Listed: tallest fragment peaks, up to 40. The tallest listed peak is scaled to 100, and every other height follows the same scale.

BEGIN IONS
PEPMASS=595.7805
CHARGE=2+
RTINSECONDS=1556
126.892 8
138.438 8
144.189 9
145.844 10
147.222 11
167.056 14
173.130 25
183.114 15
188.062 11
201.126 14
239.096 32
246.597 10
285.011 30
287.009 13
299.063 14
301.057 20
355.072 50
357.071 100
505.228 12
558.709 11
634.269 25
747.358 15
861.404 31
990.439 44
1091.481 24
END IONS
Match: VTENLENDEK - high
Theoretical neutral mass: 1189.5463 Da | Precursor mass error: +0.2 ppm | Matched intensity: 37% | Cleavages seen: 6 of 9 | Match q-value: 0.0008 | Source protein: YWHAB_Q_Z (MEDL_42393, A0A8S3TGS3) | Location: 32-41 | Organism: Mytilus edulis | Neutral mass: 1189.546 Da | Order not fixed by the main ion series: N7-K10
Fragment annotation: 173.130 = a2 | 183.114 = b2-18 | 201.126 = b2 | 505.228 = y4 | 634.269 = y5 | 747.358 = y6 | 861.404 = y7 | 990.439 = y8 | 1091.481 = y9

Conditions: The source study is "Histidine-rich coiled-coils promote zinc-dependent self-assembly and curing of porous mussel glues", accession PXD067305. Sample species: Mytilus edulis. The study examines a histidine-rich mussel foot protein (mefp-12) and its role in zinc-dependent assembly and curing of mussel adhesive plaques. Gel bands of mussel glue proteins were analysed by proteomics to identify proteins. Proteolytic enzyme: trypsin. Run on Orbitrap Fusion.